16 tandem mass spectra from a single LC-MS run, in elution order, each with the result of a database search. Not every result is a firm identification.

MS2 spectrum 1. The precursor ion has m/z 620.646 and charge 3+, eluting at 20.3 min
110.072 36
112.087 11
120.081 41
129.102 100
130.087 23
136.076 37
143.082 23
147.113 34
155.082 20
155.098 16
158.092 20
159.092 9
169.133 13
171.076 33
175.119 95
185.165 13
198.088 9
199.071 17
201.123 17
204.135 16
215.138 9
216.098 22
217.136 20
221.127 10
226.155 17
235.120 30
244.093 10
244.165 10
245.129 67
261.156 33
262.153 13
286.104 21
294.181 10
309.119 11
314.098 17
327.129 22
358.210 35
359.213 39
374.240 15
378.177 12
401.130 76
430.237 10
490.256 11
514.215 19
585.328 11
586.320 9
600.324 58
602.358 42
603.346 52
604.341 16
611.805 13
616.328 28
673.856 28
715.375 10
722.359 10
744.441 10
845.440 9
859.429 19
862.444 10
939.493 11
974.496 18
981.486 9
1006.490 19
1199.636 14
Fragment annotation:
120.081 Imm-F
129.102 y1-H2O
130.087 y1-NH3
143.082 a2
147.113 y1
171.076 b2
204.135 y2
261.156 y3
286.104 b3
374.240 y4
401.130 b4
430.237 y9^2
514.215 b5
600.324 y12^2
673.856 y13^2
744.441 y8
974.496 y10
1199.636 y12
Candidates, best first:
* [Delta:H(2)C(2)]-SGDDLFPKDDKGNAIGGK - good
Taxon: Homo sapiens

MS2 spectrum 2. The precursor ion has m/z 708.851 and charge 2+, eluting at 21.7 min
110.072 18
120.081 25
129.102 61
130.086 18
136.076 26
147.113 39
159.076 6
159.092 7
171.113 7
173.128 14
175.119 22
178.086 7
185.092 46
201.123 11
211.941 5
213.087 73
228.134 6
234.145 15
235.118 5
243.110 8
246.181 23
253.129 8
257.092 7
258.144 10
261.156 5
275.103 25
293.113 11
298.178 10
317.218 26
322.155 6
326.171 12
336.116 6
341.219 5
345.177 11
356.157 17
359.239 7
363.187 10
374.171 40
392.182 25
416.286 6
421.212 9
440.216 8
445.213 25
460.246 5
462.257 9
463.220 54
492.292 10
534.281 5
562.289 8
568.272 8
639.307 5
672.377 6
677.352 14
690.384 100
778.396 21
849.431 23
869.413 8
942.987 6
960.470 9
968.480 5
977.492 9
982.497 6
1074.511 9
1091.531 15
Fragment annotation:
129.102 y1-H2O
130.086 y1-NH3
147.113 y1
185.092 a2
213.087 b2
234.145 y2
298.178 a3
326.171 b3
345.177 y3-H2O
363.187 y3
440.216 b4
462.257 y4
568.272 b5
639.307 b6
677.352 y6
778.396 y7
849.431 y8
960.470 y9-NH3
977.492 y9
1074.511 y10-NH3
1091.531 y10
Candidates, best first:
* [Delta:H(2)C(2)]-DALNQATSQVESK - good
Taxon: Homo sapiens

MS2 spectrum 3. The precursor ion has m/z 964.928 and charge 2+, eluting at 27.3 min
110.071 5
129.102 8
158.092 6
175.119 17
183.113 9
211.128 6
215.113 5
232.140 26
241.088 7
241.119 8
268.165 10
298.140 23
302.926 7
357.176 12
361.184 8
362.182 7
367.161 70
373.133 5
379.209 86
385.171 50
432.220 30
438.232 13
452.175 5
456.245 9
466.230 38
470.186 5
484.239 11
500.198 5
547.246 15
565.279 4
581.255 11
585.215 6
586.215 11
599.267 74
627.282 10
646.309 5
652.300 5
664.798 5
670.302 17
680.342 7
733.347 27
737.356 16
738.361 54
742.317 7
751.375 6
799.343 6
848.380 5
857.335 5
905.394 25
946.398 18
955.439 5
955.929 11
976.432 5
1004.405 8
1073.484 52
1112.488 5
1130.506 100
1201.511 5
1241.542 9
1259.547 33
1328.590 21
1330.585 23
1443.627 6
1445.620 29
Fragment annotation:
158.092 y1-NH3
175.119 y1
183.113 b2
215.113 y2-NH3
232.140 y2
298.140 b3
357.176 a4
361.184 y3
367.161 b4-H2O
373.133 int(DAEG)
385.171 b4
432.220 y4
456.245 a5
466.230 b5-H2O
484.239 b5
547.246 y5
581.255 b6-H2O
599.267 b6
646.309 y6
652.300 b7-H2O
670.302 b7
733.347 y7
799.343 b8
848.380 y8
905.394 y9
955.929 p-H2O^2
976.432 y10
1073.484 y11
1112.488 y12-H2O
1130.506 y12
1241.542 y13-H2O
1259.547 y13
1330.585 y14
1445.620 y15
Candidates, best first:
* [Delta:H(2)C(2)]-VGDSVDAEGPAGDSVDAEGR - good
Taxon: Homo sapiens

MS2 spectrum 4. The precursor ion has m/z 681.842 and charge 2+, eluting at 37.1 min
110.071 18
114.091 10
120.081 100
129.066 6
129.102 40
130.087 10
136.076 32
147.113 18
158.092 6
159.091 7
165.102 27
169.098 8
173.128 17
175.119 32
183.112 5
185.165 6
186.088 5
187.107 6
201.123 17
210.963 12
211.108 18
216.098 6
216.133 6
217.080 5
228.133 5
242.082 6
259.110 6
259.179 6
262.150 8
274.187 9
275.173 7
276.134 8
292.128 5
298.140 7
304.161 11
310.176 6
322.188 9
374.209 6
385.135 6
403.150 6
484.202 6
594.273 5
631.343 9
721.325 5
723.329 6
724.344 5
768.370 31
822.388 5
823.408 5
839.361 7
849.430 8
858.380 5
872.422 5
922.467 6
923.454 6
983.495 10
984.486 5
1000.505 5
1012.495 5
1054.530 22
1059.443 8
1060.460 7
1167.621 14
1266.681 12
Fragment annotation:
129.102 y1-H2O
130.087 y1-NH3
136.076 Imm-Y
147.113 y1
275.173 y2
631.343 y5
923.454 y7
Candidates, best first:
* [Delta:H(2)C(2)]-QREEYERAQK - speculative

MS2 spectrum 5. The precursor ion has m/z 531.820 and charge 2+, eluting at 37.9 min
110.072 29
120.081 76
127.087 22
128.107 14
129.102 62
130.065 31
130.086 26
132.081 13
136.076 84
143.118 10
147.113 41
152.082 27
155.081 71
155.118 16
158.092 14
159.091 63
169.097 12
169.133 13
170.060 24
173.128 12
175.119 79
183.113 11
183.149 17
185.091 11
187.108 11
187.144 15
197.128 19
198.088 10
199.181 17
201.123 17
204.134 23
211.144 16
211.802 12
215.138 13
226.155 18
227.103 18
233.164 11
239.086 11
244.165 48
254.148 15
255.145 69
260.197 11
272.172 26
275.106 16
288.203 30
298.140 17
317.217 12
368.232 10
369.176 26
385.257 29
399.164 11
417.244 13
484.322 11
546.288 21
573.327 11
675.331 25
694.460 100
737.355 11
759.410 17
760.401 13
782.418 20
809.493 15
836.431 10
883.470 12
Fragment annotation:
127.087 a2
155.081 b2
158.092 y1-NH3
175.119 y1
226.155 a3
254.148 b3
288.203 y2
368.232 y3-NH3
369.176 b4
385.257 y3
484.322 y4
694.460 y6
809.493 y7
Candidates, best first:
* [Delta:H(2)C(2)]-AGVDPLVPLR - good
Taxon: Homo sapiens

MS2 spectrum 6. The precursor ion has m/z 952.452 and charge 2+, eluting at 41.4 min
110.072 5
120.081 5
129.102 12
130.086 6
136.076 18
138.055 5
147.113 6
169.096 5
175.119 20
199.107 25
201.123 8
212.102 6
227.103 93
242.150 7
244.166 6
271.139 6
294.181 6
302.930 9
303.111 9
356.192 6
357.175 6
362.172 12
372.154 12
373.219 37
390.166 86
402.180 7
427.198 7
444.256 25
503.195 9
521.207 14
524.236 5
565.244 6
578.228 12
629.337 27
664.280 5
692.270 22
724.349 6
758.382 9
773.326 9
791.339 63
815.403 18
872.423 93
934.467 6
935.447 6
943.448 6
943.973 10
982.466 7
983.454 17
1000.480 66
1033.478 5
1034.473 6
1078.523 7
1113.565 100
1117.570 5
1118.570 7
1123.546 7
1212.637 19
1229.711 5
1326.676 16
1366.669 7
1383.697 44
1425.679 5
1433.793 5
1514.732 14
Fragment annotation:
136.076 Imm-Y
169.096 int(AP)
175.119 y1
199.107 a2
227.103 b2
242.150 int(LQ)
271.139 int(GNV)
303.111 int(MGN)
356.192 y3-NH3
362.172 a3
372.154 b3-H2O
373.219 y3
390.166 b3
402.180 int(MGNV)
444.256 y4
503.195 b4-H2O
521.207 b4
578.228 b5
629.337 y6
664.280 a6
692.270 b6
758.382 y7
773.326 b7-H2O
791.339 b7
815.403 y8
872.423 y9
943.448 p-H2O^2
982.466 y10-H2O
983.454 y10-NH3
1000.480 y10
1113.565 y11
1212.637 y12
1326.676 y13
1366.669 y14-NH3
1383.697 y14
1514.732 y15
Candidates, best first:
* [Delta:H(2)C(2)]-EAYMGNVLQGGEGQAPTR - good
Taxon: Homo sapiens

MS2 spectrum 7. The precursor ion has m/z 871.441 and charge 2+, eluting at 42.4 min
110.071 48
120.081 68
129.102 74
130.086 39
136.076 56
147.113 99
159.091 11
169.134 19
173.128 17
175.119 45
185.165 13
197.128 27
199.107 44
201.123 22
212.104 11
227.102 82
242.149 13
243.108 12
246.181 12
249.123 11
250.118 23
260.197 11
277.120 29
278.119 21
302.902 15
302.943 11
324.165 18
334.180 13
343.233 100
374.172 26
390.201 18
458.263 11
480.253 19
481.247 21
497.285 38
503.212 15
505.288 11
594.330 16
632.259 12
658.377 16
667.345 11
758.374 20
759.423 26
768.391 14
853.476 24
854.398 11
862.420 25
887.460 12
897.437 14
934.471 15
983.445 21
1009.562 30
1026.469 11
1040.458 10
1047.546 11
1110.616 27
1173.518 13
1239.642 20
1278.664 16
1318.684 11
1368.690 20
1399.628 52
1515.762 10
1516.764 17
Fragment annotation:
110.071 Imm-H
120.081 Imm-F
129.102 y1-H2O
130.086 y1-NH3
147.113 y1
169.134 int(PV-CO)
173.128 int(SL-CO)
197.128 int(PV)
199.107 a2
201.123 int(SL)
227.102 b2
246.181 y2
249.123 int(FE-CO)
277.120 int(FE)
343.233 y3
374.172 b3
458.263 y4
503.212 b4
505.288 y9^2
632.259 b5
658.377 y6
758.374 y13^2
759.423 y7
862.420 p-H2O^2
983.445 b8
1009.562 y9
1110.616 y10
1239.642 y11
1368.690 y12
1399.628 b12
1515.762 y13
1516.764 y13 M+1
Candidates, best first:
* [Delta:H(2)C(2)]-EAFEETHLTSLDPVK - good
Taxon: Homo sapiens

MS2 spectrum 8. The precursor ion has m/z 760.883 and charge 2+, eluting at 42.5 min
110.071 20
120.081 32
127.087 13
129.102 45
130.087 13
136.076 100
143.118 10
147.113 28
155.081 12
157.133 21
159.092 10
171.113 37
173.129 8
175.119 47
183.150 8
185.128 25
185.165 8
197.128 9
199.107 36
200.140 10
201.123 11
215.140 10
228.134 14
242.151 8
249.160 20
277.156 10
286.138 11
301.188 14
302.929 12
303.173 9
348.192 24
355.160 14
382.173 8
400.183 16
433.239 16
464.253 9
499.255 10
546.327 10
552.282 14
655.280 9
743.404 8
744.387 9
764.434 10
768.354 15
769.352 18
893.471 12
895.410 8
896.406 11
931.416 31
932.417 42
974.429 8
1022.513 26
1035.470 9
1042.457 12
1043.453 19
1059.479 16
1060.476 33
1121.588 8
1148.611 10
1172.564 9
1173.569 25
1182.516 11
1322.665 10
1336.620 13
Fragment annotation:
120.081 Imm-F
129.102 y1-H2O
130.087 y1-NH3
147.113 y1
171.113 a2
199.107 b2
200.140 y2-H2O
201.123 y2-NH3
286.138 b3
301.188 y3-H2O
382.173 b4-H2O
400.183 b4
433.239 y4
499.255 b5
546.327 y5
552.282 y10-H2O^2
764.434 y7
893.471 y8
1022.513 y9
1121.588 y10
1322.665 y12
Candidates, best first:
* [Delta:H(2)C(2)]-TASNVEEAFINTAK - good
Taxon: Homo sapiens

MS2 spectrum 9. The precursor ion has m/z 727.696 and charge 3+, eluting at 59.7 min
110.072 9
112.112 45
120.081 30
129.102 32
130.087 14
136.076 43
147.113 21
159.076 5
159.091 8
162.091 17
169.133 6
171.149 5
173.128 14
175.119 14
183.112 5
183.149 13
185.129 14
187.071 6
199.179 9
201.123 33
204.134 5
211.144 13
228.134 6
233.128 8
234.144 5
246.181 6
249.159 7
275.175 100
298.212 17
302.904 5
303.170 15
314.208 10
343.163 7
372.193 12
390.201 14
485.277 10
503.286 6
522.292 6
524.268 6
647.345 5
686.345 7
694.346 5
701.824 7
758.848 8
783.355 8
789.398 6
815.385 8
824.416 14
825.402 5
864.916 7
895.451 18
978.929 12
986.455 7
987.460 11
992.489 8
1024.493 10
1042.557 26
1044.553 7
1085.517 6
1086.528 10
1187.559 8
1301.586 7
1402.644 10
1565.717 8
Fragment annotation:
129.102 y1-H2O
130.087 y1-NH3
136.076 Imm-Y
147.113 y1
162.091 a1
173.128 int(IS-CO)
183.112 int(IS-H2O)
201.123 int(IS)
246.181 y2
275.175 a2
303.170 b2
314.208 int(ISL)
372.193 b3-H2O
390.201 b3
485.277 b4-H2O
503.286 b4
524.268 y4
701.824 y12^2
783.355 y13^2
824.416 y7
895.451 y8
1024.493 y9
1187.559 y10
1301.586 y11
1402.644 y12
1565.717 y13
Candidates, best first:
* [Delta:H(2)C(2)]-YISLIYTNYEAGKDDYVK - good
Taxon: Homo sapiens

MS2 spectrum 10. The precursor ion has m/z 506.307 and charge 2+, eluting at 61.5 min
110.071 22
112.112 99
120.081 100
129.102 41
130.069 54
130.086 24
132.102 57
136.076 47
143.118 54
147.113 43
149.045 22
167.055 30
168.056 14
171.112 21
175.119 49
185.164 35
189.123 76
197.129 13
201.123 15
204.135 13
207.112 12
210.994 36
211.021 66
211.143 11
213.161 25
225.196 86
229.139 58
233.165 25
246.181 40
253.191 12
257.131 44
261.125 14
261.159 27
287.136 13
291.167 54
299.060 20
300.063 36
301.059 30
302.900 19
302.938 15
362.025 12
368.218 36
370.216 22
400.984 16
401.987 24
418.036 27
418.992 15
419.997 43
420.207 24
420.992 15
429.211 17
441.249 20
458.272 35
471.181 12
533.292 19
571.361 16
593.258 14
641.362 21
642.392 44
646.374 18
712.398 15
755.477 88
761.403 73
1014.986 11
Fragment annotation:
175.119 y1
229.139 a2
257.131 b2
370.216 b3
441.249 b4
458.272 y4
571.361 y5
642.392 y6
755.477 y7
Candidates, best first:
* [Delta:H(2)C(2)]-VMLALPSVR - good
Taxon: Homo sapiens

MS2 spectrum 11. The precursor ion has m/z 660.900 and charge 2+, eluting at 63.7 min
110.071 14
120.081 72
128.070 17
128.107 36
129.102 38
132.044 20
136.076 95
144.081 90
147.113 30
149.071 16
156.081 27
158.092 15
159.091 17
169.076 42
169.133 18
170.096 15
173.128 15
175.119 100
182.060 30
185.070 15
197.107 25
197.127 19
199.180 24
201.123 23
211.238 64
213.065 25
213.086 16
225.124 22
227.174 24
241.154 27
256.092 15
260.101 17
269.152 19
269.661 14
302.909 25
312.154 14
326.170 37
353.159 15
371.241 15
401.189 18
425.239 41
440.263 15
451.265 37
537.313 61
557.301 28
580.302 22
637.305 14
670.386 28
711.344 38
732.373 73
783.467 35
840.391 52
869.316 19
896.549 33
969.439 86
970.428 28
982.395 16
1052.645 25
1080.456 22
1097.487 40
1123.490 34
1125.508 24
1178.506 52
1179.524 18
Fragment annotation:
158.092 y1-NH3
175.119 y1
241.154 a2
269.152 b2
326.170 b3
371.241 y3
425.239 b4
440.263 y8-NH3^2
557.301 y5
670.386 y6
783.467 y7
896.549 y8
1052.645 y10
Candidates, best first:
* [Delta:H(2)C(2)]-IEGVLLLGEPVR - good
Taxon: Homo sapiens

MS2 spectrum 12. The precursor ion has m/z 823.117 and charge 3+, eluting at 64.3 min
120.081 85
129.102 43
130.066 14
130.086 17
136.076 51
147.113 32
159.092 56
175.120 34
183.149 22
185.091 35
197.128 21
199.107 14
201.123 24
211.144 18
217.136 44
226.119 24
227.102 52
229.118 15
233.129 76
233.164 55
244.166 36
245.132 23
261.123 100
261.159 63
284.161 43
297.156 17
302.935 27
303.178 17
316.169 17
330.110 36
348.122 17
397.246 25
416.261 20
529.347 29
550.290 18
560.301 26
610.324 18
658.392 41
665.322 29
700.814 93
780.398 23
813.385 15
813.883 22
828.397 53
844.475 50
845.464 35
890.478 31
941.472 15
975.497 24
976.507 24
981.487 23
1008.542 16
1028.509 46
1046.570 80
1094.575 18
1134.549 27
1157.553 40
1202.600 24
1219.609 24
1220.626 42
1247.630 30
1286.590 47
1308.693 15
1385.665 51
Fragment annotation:
120.081 Imm-F
129.102 y1-H2O
130.086 y1-NH3
136.076 Imm-Y
147.113 y1
201.123 y2-NH3
780.398 b7-H2O
1008.542 b9
1046.570 y11
1308.693 b12
Candidates, best first:
* [Delta:H(2)C(2)]-HFVTISSPLATQIPQAVGAAYAAK - speculative

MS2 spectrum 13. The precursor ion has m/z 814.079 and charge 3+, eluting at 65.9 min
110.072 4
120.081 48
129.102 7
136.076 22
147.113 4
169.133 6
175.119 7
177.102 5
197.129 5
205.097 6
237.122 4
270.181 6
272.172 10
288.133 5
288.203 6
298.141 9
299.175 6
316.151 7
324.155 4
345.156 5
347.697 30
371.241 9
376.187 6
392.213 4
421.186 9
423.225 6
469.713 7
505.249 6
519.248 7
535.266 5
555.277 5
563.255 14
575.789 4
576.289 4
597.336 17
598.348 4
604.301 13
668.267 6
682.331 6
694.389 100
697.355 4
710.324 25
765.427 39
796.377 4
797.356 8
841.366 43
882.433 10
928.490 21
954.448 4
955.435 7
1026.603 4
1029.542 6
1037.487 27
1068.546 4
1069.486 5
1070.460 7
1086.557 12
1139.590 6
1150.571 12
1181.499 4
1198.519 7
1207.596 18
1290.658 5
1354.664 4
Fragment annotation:
110.072 Imm-H
120.081 Imm-F
136.076 Imm-Y
169.133 int(PV-CO)
175.119 y1
177.102 int(GF-CO)
197.129 int(PV)
205.097 int(GF)
237.122 b2-NH3
270.181 int(VLG)
272.172 y2
299.175 y5^2
324.155 int(PPE)
347.697 y6^2
371.241 y3
421.186 b7^2
423.225 int(PPEV)
469.713 b8^2
519.248 b9^2
535.266 y10-NH3^2
563.255 b5
575.789 b10^2
576.289 b10^2 M+1
597.336 y5
604.301 b11^2
682.331 a6
694.389 y6
710.324 b6
765.427 y7
841.366 b7
928.490 y8
1029.542 y9
1037.487 b9
1068.546 y10-H2O
1086.557 y10
1150.571 b10
1207.596 b11
1290.658 y12
1354.664 b12
Candidates, best first:
* [Delta:H(2)C(2)]-LNDGHFMPVLGFGTYAPPEVPR - fair

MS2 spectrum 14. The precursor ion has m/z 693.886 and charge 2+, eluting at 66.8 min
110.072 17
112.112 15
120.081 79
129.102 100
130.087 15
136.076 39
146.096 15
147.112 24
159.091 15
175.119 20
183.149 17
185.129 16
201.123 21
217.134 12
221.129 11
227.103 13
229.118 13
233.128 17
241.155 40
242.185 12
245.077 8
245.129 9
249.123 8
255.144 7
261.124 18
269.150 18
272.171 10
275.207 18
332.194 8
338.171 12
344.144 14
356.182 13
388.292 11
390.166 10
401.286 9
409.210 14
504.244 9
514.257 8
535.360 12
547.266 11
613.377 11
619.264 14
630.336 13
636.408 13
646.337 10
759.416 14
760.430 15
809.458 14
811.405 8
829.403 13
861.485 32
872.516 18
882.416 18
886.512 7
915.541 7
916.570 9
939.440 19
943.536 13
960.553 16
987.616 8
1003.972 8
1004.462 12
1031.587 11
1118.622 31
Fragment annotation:
120.081 Imm-F
175.119 y1
241.155 a2
269.150 b2
338.171 b3-H2O
356.182 b3
401.286 y3
409.210 b4-H2O
760.430 y6
861.485 y7
943.536 y8-NH3
960.553 y8
1031.587 y9
1118.622 y10
Candidates, best first:
* [Delta:H(2)C(2)]-ELSAVTFPDIIR - good
Taxon: Homo sapiens

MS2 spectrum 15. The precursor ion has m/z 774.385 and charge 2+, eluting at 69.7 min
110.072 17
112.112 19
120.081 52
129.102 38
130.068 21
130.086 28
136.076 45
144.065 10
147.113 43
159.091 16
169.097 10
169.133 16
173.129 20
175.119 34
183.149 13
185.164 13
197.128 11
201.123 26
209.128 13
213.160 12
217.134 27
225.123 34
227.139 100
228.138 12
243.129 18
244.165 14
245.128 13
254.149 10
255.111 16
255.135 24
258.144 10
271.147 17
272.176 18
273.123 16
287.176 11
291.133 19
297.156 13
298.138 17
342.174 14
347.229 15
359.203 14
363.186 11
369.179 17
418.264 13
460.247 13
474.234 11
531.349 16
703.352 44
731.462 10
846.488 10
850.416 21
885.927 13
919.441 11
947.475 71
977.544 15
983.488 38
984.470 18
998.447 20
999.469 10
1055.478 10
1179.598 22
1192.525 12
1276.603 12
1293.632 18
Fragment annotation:
129.102 y1-H2O
130.086 y1-NH3
147.113 y1
227.139 a2
255.135 b2
347.229 y3
369.179 b3
418.264 y4
531.349 y5
731.462 y7
846.488 y8
977.544 y9
1179.598 y11
1276.603 y12-NH3
1293.632 y12
Candidates, best first:
* [Delta:H(2)C(2)]-DLNSDMDSILASLK - good
Taxon: Homo sapiens

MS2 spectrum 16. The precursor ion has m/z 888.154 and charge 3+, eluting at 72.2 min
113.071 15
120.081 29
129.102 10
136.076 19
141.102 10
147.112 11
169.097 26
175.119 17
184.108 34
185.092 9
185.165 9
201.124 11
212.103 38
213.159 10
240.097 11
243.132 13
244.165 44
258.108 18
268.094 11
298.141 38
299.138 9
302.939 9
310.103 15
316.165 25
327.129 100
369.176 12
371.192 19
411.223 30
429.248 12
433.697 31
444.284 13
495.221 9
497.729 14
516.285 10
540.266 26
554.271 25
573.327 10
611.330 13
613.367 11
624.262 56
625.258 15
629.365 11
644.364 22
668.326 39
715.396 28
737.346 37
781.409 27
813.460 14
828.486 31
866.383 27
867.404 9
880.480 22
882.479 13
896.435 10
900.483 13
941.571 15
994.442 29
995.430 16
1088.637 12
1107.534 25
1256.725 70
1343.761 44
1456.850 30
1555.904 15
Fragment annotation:
113.071 a1
120.081 Imm-F
129.102 y1-H2O
141.102 int(PA-CO)
147.112 y1
169.097 int(PA)
184.108 a2
185.092 int(SP)
185.165 int(IV-CO)
201.124 int(LS)
212.103 b2
213.159 int(IV)
240.097 int(EQ-H2O)
243.132 int(EL)
244.165 y2
258.108 int(EQ)
298.141 int(PAE)
299.138 a3
310.103 b3-NH3
316.165 int(PAF)
327.129 b3
371.192 int(LEQ)
411.223 int(PAEL)
429.248 int(PAFI)
444.284 y4
495.221 b5
540.266 int(PAELE)
573.327 y5
613.367 int(PAFILA)
624.262 b6
644.364 y6
668.326 int(PAELEQ)
715.396 y7
737.346 b7
828.486 y8
866.383 b8
882.479 p-NH3^3
941.571 y9
994.442 b9
1088.637 y10
1107.534 b10
1256.725 y12
1343.761 y13
1456.850 y14
1555.904 y15
Candidates, best first:
* [Delta:H(2)C(2)]-NADPAELEQIVLSPAFILAAESLPK - fair

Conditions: Sample origin: Homo sapiens. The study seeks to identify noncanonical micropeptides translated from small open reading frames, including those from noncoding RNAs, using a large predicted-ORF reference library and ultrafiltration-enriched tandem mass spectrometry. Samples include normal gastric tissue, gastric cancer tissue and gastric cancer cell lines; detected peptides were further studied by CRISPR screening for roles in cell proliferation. Conditions of this sample: extract: 3-10 kDa ultrafiltration fraction. Enzyme: trypsin. MS instrument: Orbitrap Fusion Lumos | fragmentation: HCD.